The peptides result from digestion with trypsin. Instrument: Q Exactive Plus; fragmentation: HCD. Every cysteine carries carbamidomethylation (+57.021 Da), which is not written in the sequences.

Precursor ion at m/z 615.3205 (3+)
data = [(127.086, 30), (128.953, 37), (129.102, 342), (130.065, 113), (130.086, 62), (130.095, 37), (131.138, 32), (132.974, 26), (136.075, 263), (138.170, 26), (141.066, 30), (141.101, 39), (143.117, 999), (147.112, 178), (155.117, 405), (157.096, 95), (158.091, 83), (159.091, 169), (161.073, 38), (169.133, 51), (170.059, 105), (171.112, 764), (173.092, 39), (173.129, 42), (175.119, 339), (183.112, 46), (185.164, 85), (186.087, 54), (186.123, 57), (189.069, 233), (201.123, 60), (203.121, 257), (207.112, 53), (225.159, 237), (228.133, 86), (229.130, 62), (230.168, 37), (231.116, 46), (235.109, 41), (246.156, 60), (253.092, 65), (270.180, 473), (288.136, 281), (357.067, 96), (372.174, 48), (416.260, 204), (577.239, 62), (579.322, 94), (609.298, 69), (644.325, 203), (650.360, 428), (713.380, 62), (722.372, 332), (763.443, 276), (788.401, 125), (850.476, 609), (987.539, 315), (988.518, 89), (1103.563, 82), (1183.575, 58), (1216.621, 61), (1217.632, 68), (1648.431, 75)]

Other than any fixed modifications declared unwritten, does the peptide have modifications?
No.

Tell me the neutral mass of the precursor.
1842.940 Da = 3 × (m/z − 1.00728).

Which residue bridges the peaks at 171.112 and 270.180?
Delta = 99.068; match: valine (V) (residue mass 99.068).

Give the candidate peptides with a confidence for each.
GLVMGVANDHSIAYGIAR
Posterior probability: 99%
Runners-up: n/a

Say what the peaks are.
175.119,y1
246.156,y2
416.260,y4
579.322,y5
650.360,y6
763.443,y7
850.476,y8
987.539,y9
644.325,y12(2+)
722.372,y14(2+)
171.112,b2
270.180,b3
158.091,y1-NH3
229.130,y2-NH3
143.117,a2
129.102,internal-GV-CO
157.096,internal-GV
161.073,internal-MG-CO
173.129,internal-SI-CO
183.112,internal-SI-H2O
186.087,internal-AN
189.069,internal-MG
201.123,internal-SI
203.121,internal-VM-CO
207.112,internal-AY-CO
228.133,internal-GVA
231.116,internal-VM
235.109,internal-AY
253.092,internal-DH
288.136,internal-VMG
136.075,imm. Y